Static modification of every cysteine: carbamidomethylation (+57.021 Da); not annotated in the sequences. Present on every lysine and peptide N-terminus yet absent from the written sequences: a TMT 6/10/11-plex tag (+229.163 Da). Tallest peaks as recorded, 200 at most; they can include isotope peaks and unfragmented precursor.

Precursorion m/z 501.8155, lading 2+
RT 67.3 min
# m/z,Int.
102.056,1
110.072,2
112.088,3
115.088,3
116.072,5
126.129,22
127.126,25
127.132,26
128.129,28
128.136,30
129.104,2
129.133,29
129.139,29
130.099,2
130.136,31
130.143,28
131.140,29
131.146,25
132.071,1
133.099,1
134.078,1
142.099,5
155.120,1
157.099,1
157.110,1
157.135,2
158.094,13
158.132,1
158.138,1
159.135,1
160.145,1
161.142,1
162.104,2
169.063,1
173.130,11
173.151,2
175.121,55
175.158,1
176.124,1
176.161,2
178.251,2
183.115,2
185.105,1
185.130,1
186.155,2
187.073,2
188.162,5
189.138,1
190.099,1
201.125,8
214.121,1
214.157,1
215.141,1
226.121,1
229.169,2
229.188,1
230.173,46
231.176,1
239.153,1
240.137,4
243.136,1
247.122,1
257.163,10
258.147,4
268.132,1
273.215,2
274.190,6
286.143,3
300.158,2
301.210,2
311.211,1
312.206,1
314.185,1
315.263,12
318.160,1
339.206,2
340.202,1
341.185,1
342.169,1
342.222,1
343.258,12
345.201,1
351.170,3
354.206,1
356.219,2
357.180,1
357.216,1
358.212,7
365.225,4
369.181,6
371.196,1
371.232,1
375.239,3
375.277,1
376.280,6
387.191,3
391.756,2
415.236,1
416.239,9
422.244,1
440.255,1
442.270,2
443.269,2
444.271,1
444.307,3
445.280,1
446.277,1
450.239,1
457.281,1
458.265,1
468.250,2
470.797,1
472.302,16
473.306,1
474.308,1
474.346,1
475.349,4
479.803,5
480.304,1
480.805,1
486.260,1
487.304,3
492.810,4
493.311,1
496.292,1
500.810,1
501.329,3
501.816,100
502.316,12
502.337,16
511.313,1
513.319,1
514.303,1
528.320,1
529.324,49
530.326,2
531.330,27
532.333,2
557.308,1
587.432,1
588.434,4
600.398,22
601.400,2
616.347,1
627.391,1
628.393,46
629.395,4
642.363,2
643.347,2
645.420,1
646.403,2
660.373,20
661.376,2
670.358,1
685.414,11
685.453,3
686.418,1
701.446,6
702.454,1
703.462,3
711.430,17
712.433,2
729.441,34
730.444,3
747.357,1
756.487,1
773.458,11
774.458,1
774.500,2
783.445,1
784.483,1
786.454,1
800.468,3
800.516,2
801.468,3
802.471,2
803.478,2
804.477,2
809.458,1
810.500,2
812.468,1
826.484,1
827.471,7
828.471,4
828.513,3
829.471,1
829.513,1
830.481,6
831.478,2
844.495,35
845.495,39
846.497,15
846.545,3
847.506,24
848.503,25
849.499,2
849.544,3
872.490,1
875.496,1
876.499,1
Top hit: IEGVTVR (confidence 99%)
Formula: C41[13C]4H80N11[15N]O13 | Theoretical neutral mass: 1001.6072 Da | Precursor error: +9.2 ppm | Matched intensity: 70% | Order taken from the database: none
Assigned peaks: 102.056: imm E; 112.088: imm R-NH3; 126.129: reporter ion; 127.126: reporter ion; 127.132: reporter ion; 128.129: reporter ion; 128.136: reporter ion; 129.104: int. GV-CO; 129.133: reporter ion; 129.139: reporter ion; 130.136: reporter ion; 130.143: reporter ion; 131.140: reporter ion; 131.146: reporter ion; 157.099: int. GV; 157.110: y1-H2O; 158.094: y1-NH3; 169.063: int. EG-H2O; 173.130: int. VT-CO; 175.121: y1; 176.124: y1 M+1; 183.115: int. VT-H2O; 187.073: int. EG; 201.125: int. VT; 230.173: tag ion; 231.176: tag ion M+1; 240.137: int. GVT-H2O; 257.163: y2-NH3; 258.147: int. GVT; 268.132: int. EGV-H2O; 274.190: y2; 286.143: int. EGV; 315.263: a1; 343.258: b1; 357.216: int. GVTV; 358.212: y3-NH3; 375.239: y3; 387.191: int. EGVT; 444.307: a2; 457.281: y4-NH3; 472.302: b2; 473.306: b2 M+1; 474.308: y4; 492.810: p-H2O++; 493.311: p-H2O++ M+1; 501.816: p++; 502.316: p++ M+1; 511.313: b3-H2O; 513.319: y5-H2O; 514.303: y5-NH3; 529.324: b3; 530.326: b3 M+1; 531.330: y5; 532.333: y5 M+1; 600.398: a4; 601.400: a4 M+1; 628.393: b4; 629.395: b4 M+1; 642.363: y6-H2O; 643.347: y6-NH3; 660.373: y6; 661.376: y6 M+1; 701.446: a5; 702.454: a5 M+1; 711.430: b5-H2O; 712.433: b5-H2O M+1; 729.441: b5; 730.444: b5 M+1; 800.516: a6; 810.500: b6-H2O; 828.513: b6; 829.513: b6 M+1

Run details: The sample derives from Desulfitobacterium hafniense DCB-2. Experimental condition: strain: DCB-2; material: cells; extract: OFF-Gel peptide fraction; fraction: 07. Protein digestion was performed with trypsin. Spectra were recorded on Orbitrap Fusion Lumos using HCD fragmentation.